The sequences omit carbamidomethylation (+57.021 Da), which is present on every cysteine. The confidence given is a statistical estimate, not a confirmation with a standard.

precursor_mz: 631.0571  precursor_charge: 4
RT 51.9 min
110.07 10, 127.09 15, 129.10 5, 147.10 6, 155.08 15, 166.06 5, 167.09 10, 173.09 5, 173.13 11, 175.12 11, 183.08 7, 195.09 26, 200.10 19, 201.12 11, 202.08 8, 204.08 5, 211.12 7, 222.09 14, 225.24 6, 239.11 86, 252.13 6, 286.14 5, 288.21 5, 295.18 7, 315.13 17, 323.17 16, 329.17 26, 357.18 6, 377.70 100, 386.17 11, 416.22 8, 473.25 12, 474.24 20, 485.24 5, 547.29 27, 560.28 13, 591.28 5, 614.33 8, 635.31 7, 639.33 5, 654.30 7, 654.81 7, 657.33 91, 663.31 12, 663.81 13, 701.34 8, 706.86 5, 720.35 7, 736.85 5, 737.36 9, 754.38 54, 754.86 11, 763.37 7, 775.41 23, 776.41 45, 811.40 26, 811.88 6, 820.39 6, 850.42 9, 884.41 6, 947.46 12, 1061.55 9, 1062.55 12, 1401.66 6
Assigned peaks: 175.12 -> y1, 416.22 -> y4, 473.25 -> y5, 560.28 -> y6, 657.33 -> y7, 329.17 -> y7++, 754.38 -> y8, 377.70 -> y8++, 811.40 -> y9, 239.11 -> b2, 591.28 -> b12++, 663.31 -> b14++, 763.37 -> b16++, 820.39 -> b17++, 884.41 -> b19++, 200.10 -> y4-NH3++, 654.30 -> b14-H2O++, 211.12 -> a2, 127.09 -> internal-PG-CO, 155.08 -> internal-PG, 173.13 -> internal-LS-CO, 201.12 -> internal-LS, 202.08 -> internal-SN, 252.13 -> internal-PGP, 323.17 -> internal-PGPA, 110.07 -> H immonium, 654.81 -> b14-H2O++ M+1, 663.81 -> b14++ M+1
Putative IDs:
1) THPGPAPPSHMASGLSNAGPPSGPGSR	90%
Modified residues: none
Formula: C106H165N35O35S
Calculated mass: 2520.1928 Da
Precursor mass error: +2.6 ppm
Bond coverage: 12 of 26
Measured neutral mass: 2520.199 Da
Residues whose order the peaks leave open: T1-H2, P3-A12, S13-G14, L15-S16, P24-S26
Likely also present: AQDAVPIGTMTR (2+, m/z 630.33): 315.13 -> b3, 386.17 -> b4, 485.24 -> b5, 775.41 -> y7

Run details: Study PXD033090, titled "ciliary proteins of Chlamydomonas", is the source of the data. Organism(s): Chlamydomonas reinhardtii. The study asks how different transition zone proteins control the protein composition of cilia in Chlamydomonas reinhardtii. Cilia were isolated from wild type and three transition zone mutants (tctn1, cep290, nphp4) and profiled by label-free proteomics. Experimental condition: strain: 21gr (CC-1690, mt+); genotype: wild type; material: cilia. For digestion, trypsin was used. Fragmentation was carried out by HCD, with Q Exactive HF as the instrument.